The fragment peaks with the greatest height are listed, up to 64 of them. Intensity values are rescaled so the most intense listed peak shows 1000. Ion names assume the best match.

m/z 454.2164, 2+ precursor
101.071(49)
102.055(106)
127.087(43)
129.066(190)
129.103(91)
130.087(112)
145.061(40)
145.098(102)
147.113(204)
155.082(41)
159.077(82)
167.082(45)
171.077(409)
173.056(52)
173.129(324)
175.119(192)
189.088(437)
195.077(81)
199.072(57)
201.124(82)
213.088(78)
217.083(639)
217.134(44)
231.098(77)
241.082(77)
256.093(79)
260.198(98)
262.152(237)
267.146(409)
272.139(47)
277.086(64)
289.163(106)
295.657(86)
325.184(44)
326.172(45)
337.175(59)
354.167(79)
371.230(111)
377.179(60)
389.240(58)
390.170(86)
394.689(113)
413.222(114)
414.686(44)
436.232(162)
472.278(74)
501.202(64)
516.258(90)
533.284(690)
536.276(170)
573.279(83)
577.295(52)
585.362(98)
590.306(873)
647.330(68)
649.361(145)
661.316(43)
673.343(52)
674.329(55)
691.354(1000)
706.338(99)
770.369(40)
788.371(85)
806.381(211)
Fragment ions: 175.119 -> y1 +R, 289.163 -> y2 +N, 436.232 -> y3 +F, 533.284 -> y4 +P, 267.146 -> y4++, 590.306 -> y5 +G, 295.657 -> y5++, 691.354 -> y6 +T, 806.381 -> y7 +D, 217.083 -> b2 +TD, 272.139 -> y2-NH3, 516.258 -> y4-NH3, 573.279 -> y5-NH3, 673.343 -> y6-H2O, 674.329 -> y6-NH3, 337.175 -> y6-H2O++, 788.371 -> y7-H2O, 394.689 -> y7-H2O++, 199.072 -> b2-H2O, 189.088 -> a2, 127.087 -> internal GP-CO, 155.082 -> internal GP, 159.077 -> internal TG
Peptide call: TDTGPFNR, very high
PTMs: none
Formula: C38H58N12O14
Explained intensity: 58%
Bonds covered: 7 of 7
Species: Danio rerio

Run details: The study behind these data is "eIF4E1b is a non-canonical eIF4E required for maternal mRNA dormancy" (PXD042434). This one is from Danio rerio. Protein digestion was performed with trypsin. MS2 fragmentation method: HCD.